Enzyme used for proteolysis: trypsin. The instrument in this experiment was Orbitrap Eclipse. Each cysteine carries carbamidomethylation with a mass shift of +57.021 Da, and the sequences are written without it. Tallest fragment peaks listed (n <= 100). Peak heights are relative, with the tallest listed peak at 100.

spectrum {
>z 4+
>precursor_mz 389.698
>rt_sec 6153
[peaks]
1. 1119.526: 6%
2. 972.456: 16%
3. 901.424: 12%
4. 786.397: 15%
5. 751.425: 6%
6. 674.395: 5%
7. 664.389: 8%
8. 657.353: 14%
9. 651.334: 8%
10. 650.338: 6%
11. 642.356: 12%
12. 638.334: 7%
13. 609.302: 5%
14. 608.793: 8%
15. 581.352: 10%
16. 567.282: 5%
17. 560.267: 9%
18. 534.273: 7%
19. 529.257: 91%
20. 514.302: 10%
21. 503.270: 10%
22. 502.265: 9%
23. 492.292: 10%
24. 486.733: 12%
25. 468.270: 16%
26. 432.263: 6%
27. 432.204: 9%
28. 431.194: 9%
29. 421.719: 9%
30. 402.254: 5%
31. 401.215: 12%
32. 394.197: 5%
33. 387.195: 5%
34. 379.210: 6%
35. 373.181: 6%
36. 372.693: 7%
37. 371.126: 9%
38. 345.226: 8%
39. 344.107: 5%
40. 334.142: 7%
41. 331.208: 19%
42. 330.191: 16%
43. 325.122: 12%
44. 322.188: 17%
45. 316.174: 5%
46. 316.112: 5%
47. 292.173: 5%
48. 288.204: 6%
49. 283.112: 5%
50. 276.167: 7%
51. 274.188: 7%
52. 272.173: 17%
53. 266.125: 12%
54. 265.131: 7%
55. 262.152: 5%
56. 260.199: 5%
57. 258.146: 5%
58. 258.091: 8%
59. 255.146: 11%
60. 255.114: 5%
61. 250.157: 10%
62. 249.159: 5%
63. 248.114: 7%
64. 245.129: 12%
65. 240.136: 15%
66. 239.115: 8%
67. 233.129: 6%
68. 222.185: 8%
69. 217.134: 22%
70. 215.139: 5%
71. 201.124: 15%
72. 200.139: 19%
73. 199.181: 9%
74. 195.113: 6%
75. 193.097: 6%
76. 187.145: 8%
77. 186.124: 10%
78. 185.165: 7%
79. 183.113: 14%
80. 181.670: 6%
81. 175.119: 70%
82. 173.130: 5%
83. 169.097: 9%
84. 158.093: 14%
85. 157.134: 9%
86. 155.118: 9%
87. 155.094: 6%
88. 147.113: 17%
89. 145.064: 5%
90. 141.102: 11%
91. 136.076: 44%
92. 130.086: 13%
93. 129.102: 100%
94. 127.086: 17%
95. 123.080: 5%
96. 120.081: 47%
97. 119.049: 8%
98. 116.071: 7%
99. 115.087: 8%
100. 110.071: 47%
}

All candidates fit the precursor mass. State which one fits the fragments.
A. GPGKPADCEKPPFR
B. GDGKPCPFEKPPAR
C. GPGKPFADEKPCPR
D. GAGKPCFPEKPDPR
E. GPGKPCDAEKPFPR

C, that is, GPGKPFADEKPCPR.

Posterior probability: 0.99
Fragment ions: 175.119 y1, 272.173 y2, 432.204 y3, 529.257 y4, 265.131 y4^2, 657.353 y5, 786.397 y6, 901.424 y7, 972.456 y8, 486.733 y8^2, 1119.526 y9, 560.267 y9^2, 608.793 y10^2, 158.093 y1-NH3, 255.146 y2-NH3, 322.188 b4-H2O, 638.334 b7-NH3, 127.086 a2, 316.112 internal ADE, 334.142 internal FAD, 431.194 internal PFAD, 120.081 immonium F